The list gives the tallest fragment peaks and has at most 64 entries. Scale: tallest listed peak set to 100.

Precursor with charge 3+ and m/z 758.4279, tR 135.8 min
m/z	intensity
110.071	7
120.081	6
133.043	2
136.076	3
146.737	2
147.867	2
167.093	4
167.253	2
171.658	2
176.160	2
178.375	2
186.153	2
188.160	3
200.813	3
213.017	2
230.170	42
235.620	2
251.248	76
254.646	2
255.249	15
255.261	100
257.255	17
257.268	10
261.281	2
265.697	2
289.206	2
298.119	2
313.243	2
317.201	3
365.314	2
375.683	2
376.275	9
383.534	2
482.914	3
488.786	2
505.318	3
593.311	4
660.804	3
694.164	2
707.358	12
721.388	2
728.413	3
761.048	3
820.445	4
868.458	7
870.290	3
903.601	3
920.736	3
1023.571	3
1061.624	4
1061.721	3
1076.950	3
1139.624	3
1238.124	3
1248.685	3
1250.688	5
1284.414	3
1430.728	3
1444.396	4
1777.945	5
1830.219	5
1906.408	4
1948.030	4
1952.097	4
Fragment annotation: 376.28: y1, 505.32: y2, 721.39: y4, 868.46: y5, 317.20: b1, 593.31: b3, 707.36: b4, 820.45: b5, 289.21: a1, 120.08: imm F, 230.17: tag ion
Sequences that fit:
  [TMT6plex]-SFENIK[TMT6plex]LDFSEEK[TMT6plex] 90%
Modifications: a TMT 6/10/11-plex tag on the N-terminus, a TMT 6/10/11-plex tag on K6 and a TMT 6/10/11-plex tag on K13
Matched intensity: 21%
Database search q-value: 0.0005
Precursor neutral mass: 2272.262 Da
Order not fixed by the main ion series: F2-E3, K6-D8, S10-E11

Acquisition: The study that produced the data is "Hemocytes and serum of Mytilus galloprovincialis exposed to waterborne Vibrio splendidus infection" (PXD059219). The sample is from Mytilus galloprovincialis. The proteins were cleaved with trypsin. The instrument in this experiment was LTQ Orbitrap Elite.